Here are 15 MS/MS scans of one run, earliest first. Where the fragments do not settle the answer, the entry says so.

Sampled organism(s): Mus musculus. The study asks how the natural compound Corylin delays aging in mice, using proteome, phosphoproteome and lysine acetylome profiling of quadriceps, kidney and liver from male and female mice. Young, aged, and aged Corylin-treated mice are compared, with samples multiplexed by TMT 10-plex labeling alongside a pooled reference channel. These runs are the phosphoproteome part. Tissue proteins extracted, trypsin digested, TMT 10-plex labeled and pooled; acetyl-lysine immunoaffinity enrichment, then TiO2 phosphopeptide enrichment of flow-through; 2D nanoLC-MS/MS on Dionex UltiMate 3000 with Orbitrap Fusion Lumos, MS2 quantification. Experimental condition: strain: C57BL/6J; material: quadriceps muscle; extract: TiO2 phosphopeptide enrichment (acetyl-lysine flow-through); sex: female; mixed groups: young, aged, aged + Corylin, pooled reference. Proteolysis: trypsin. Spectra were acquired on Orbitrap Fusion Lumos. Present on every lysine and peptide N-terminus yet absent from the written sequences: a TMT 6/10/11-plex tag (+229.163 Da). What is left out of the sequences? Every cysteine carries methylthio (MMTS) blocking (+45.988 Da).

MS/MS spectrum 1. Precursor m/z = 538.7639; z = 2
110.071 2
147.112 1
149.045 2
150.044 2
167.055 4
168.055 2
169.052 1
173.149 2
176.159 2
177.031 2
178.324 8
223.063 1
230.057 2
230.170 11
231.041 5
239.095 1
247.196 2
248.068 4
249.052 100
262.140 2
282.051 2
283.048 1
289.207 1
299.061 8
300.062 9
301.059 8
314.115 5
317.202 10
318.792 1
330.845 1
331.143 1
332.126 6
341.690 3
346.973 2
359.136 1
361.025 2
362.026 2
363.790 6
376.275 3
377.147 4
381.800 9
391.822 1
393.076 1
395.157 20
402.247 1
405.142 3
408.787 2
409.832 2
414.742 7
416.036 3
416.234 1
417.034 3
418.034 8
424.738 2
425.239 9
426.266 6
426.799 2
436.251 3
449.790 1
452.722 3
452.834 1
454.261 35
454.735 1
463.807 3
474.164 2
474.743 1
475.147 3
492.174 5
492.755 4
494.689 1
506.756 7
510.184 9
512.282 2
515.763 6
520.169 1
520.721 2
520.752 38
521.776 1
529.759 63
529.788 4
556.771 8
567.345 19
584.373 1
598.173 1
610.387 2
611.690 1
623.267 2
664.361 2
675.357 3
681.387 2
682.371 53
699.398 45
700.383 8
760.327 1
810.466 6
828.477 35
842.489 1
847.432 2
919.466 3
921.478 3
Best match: no peptide assigned

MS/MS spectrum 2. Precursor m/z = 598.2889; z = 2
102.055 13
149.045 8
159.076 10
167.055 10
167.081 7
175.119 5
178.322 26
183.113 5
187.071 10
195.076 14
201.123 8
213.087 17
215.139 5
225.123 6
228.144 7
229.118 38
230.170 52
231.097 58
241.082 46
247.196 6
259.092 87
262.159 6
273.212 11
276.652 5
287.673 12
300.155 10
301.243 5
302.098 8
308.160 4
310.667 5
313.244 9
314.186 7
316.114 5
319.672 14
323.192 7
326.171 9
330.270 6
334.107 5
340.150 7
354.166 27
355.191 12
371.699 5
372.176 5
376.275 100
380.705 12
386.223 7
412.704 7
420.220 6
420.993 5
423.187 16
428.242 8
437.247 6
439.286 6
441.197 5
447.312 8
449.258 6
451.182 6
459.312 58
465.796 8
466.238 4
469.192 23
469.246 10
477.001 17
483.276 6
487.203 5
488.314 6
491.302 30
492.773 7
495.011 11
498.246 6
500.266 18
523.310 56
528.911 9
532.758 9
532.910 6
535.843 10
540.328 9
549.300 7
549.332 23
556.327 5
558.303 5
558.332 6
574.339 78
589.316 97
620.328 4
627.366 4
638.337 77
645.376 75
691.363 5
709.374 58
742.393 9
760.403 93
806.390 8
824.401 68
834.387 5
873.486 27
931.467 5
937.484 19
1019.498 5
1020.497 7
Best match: no reliable match

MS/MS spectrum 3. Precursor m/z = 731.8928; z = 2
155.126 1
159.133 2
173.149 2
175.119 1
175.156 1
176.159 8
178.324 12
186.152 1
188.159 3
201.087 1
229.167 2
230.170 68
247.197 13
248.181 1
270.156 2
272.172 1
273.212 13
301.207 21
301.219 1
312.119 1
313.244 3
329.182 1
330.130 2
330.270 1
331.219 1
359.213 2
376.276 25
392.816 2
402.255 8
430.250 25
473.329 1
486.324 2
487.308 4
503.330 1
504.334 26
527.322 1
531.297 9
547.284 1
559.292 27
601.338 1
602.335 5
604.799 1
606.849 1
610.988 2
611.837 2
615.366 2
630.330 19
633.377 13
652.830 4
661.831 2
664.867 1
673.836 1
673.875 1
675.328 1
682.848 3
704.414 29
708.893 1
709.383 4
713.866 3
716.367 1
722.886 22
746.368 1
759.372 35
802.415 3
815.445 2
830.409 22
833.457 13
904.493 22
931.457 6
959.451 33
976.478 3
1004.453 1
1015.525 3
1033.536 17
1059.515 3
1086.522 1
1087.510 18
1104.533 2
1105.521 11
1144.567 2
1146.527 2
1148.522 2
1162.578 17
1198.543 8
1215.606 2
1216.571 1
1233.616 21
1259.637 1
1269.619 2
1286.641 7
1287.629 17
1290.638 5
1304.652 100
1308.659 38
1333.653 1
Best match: EEAEAAEQK
Estimated probability: 15%
Could also be: EEAAEEAQK [5%]
Marked peaks for the leading candidate:
230.170: whole tag
312.119: internal EAE-18
330.130: internal EAE
331.219: a1
359.213: b1
376.276: y1
486.324: y2-18
487.308: y2-17
504.334: y2
531.297: a3
559.292: b3
615.366: y3-18
633.377: y3
704.414: y4
722.886: prec-18(2+)
759.372: b5
802.415: a6
830.409: b6
904.493: y6
931.457: a7
959.451: b7
1059.515: a8
1087.510: b8

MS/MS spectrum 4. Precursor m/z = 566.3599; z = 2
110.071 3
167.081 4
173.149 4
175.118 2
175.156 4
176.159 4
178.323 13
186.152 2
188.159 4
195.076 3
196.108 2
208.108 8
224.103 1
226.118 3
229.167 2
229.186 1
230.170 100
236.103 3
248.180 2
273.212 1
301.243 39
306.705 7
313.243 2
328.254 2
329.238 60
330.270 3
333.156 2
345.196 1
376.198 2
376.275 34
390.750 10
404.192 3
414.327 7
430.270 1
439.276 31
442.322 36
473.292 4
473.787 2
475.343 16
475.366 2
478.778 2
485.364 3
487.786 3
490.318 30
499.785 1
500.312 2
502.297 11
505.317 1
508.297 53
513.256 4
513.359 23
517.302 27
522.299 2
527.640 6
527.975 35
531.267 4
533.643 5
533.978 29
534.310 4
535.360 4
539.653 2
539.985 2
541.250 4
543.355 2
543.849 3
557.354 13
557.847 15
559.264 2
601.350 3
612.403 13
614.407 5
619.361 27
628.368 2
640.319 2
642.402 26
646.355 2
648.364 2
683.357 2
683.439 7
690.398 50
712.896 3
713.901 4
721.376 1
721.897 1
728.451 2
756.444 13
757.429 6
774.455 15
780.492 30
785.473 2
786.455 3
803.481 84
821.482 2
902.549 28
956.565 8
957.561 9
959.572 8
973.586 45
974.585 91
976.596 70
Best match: unassigned

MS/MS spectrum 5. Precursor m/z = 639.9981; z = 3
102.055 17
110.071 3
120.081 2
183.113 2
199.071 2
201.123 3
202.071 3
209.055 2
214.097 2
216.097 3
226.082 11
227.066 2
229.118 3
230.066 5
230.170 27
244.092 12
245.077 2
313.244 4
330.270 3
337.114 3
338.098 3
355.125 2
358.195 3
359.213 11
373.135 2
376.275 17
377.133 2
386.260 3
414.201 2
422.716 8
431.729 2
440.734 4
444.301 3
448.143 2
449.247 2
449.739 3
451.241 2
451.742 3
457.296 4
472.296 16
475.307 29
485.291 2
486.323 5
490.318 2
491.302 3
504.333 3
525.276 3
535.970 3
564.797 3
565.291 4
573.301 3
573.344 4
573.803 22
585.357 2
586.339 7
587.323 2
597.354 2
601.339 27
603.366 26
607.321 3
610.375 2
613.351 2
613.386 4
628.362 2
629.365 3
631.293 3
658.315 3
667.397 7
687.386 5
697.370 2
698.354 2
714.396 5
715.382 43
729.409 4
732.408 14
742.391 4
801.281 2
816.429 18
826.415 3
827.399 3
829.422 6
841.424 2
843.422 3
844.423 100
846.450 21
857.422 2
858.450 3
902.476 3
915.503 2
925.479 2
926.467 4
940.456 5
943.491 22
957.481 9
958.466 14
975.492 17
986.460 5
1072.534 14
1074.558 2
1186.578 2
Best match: TGPTEEVSSGPMEVLR
Estimated probability: 80%
Marked peaks:
102.055: imm(E)
230.170: whole tag
457.296: a3
485.291: b3
586.339: b4
658.315: y12-17(2+)
687.386: a5
697.370: b5-18
715.382: b5
816.429: a6
826.415: b6-18
844.423: b6
915.503: a7
925.479: b7-18
943.491: b7
957.481: y9-18
958.466: y9-17
975.492: y9
1074.558: y10
1186.578: y11-17

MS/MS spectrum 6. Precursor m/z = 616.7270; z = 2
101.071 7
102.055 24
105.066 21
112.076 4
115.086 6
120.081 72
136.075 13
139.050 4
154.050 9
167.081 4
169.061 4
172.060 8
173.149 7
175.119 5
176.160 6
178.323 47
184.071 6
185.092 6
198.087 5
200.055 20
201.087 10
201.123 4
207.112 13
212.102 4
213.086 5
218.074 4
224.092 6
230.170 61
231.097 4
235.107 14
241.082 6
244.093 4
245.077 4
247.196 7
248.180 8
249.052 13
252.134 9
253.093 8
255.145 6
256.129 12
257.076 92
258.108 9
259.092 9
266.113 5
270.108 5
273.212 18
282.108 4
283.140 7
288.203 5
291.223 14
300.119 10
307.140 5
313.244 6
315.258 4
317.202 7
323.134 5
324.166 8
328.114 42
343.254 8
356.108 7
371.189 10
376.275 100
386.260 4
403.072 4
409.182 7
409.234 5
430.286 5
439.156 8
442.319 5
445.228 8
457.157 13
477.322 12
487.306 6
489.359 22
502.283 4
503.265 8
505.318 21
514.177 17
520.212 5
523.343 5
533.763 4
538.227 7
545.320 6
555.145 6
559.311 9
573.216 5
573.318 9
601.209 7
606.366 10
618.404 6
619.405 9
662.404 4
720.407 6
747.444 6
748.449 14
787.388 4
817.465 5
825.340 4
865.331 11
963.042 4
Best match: unknown

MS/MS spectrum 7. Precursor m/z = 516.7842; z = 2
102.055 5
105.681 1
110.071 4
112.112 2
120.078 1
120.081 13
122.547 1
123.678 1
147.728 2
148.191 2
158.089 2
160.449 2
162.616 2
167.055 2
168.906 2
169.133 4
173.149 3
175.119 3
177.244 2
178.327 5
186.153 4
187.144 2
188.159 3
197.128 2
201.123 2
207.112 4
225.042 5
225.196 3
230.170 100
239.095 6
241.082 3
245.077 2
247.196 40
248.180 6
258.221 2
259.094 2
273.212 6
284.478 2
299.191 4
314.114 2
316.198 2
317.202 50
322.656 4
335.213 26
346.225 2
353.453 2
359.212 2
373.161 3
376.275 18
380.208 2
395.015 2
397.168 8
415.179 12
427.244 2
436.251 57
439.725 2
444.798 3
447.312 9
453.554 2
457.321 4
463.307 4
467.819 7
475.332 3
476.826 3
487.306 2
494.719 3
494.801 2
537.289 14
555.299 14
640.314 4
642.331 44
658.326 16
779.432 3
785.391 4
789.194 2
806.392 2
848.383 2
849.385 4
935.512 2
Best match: not identified

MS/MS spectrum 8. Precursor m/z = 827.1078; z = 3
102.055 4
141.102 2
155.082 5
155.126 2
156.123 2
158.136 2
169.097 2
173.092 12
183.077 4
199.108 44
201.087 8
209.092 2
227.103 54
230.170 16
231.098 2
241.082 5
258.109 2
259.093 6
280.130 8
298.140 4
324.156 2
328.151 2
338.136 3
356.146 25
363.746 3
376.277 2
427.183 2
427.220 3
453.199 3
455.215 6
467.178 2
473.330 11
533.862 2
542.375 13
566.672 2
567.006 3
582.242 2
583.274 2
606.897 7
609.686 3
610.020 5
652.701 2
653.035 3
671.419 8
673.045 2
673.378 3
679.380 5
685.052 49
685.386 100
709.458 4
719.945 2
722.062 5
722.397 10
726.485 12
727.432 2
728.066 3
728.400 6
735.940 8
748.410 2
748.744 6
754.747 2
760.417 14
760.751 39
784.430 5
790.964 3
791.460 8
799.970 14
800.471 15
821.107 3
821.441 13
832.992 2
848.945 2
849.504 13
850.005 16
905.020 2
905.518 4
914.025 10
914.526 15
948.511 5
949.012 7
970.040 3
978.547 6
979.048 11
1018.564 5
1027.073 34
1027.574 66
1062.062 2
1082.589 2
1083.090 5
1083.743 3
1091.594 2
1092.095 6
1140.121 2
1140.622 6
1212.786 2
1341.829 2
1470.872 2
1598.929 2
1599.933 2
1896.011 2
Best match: none found

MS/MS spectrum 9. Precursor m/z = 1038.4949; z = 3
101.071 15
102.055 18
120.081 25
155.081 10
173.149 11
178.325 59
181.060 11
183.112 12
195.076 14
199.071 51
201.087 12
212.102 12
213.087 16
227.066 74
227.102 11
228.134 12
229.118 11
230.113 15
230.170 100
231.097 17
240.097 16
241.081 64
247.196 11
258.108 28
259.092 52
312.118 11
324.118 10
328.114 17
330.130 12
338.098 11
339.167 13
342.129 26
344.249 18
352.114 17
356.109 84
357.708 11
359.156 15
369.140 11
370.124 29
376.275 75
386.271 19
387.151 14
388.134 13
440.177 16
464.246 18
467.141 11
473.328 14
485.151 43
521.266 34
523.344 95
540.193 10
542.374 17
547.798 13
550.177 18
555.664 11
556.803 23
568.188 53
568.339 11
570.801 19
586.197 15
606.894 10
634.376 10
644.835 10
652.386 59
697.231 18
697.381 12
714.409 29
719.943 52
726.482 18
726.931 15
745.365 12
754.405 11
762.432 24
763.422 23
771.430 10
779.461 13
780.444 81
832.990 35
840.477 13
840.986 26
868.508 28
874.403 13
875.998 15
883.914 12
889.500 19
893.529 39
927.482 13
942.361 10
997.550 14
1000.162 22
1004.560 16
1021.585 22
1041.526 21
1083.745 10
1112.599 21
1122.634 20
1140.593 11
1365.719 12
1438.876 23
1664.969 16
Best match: unknown

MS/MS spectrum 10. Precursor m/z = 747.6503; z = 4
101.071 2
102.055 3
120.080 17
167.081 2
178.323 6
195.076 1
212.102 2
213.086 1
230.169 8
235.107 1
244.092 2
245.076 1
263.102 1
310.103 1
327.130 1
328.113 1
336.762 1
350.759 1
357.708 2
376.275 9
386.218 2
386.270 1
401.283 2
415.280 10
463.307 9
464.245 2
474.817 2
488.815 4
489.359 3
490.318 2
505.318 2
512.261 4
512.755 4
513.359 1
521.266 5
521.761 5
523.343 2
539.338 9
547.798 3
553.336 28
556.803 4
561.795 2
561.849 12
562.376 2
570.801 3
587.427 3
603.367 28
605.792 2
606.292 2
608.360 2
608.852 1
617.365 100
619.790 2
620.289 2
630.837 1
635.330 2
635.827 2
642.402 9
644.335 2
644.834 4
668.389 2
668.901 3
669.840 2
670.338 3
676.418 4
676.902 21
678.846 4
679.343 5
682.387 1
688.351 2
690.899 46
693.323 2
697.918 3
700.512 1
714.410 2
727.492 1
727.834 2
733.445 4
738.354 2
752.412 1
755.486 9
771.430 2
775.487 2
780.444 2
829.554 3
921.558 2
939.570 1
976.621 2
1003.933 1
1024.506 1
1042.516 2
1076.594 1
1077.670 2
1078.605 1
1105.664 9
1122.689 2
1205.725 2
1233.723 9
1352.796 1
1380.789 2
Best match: GLIEIPSLSEENEINDTEVNVSK
Estimated probability: 90%
Theoretical neutral mass: 2986.5752 Da
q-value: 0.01
Marked peaks:
102.055: imm(E)
230.169: whole tag
376.275: y1
463.307: y2
513.359: b3
562.376: y3
642.402: b4
676.418: y4
727.492: a5
755.486: b5
775.487: y5
921.558: b7-18
939.570: b7

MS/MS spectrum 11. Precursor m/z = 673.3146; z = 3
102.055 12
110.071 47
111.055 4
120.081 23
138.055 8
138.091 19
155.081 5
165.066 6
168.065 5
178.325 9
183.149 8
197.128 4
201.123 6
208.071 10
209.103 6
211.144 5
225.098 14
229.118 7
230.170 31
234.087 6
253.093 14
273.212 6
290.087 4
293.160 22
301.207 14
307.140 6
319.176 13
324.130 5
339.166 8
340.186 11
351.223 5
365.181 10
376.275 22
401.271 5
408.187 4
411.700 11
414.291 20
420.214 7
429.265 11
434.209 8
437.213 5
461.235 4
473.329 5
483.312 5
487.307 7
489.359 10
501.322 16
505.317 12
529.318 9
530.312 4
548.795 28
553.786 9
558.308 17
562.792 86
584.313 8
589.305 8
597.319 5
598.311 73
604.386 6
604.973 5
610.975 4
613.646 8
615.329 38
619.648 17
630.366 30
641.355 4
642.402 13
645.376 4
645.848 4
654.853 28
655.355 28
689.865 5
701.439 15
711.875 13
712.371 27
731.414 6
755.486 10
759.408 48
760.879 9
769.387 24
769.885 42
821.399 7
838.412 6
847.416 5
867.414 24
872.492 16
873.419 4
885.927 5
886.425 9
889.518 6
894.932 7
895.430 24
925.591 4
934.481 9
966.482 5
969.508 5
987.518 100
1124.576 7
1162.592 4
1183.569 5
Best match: unknown

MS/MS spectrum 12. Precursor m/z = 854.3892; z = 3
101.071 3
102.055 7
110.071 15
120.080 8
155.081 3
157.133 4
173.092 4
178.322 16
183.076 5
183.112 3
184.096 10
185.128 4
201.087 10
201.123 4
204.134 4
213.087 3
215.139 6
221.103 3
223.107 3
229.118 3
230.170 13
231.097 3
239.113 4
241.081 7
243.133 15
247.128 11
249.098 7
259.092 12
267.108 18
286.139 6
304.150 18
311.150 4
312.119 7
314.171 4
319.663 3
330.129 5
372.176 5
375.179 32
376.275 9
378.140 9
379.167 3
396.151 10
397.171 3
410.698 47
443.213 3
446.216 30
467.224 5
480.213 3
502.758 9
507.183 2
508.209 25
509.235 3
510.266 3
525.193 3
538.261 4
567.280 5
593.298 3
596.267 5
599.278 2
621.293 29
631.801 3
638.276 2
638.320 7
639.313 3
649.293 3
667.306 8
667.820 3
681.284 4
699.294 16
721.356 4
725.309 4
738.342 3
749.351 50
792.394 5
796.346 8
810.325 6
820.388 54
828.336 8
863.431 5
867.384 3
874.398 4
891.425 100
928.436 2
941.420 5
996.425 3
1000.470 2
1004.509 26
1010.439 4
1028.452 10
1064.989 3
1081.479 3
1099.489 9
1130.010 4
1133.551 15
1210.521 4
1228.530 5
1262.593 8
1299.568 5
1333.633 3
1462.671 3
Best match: M[+15.9949]NASQVAGEEAPQS[+79.9663]GHS[+79.9663]VK
Estimated probability: 40%
Marked peaks:
101.071: imm(Q)
102.055: imm(E)
110.071: imm(H)
230.170: whole tag
376.275: y1
1004.509: b8
1133.551: b9
1210.521: y8-18
1228.530: y8
1262.593: b10
1299.568: y9
1333.633: b11

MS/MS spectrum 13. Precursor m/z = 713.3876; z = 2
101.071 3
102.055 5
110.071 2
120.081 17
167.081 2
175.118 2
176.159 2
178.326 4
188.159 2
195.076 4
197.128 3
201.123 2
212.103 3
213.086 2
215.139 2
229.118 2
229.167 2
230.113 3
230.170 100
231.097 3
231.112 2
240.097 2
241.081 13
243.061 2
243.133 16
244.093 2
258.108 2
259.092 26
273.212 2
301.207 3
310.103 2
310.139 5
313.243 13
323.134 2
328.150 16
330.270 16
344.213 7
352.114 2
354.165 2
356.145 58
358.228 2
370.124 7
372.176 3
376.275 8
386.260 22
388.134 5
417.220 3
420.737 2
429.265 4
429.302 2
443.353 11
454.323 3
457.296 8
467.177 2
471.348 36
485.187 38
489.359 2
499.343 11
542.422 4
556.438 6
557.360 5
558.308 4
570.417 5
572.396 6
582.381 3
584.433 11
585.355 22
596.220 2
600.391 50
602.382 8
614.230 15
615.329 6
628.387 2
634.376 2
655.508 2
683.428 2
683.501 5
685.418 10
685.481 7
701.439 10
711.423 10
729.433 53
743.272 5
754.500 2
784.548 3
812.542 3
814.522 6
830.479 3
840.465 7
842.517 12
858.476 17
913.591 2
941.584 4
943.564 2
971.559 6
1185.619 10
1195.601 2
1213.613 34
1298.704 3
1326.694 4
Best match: none found

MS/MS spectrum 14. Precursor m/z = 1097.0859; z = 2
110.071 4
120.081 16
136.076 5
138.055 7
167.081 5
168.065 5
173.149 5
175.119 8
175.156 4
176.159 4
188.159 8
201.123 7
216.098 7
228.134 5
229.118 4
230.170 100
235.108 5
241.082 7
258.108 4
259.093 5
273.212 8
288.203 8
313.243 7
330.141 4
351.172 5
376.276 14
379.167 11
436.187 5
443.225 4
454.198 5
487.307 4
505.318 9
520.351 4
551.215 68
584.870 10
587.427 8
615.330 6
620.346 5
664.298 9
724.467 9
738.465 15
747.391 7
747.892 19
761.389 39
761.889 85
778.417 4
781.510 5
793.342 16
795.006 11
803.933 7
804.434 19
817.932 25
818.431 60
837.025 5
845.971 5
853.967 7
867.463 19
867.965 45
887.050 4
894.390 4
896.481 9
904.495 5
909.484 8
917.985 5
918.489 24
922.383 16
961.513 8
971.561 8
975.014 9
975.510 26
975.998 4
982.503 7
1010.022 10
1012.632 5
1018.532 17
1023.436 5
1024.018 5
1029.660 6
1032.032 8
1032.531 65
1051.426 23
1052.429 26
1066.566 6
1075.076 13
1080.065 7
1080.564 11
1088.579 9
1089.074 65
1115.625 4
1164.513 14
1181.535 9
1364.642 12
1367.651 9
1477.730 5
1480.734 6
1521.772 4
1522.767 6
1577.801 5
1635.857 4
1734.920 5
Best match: unassigned

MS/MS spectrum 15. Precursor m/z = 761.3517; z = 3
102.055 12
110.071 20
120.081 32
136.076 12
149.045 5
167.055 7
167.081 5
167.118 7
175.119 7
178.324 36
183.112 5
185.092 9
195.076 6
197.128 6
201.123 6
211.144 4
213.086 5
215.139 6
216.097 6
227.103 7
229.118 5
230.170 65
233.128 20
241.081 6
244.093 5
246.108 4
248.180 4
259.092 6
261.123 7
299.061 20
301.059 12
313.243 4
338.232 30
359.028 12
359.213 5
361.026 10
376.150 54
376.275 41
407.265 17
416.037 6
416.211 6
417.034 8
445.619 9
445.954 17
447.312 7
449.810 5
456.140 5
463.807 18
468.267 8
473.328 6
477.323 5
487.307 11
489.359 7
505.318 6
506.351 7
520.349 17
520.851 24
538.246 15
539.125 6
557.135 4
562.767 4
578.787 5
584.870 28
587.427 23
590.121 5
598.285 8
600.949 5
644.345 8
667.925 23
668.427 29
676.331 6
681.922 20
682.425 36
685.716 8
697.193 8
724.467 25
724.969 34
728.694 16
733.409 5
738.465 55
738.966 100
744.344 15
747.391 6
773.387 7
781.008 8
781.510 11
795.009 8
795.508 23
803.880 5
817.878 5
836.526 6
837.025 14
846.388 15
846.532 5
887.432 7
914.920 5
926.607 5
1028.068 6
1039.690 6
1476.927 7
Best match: no peptide assigned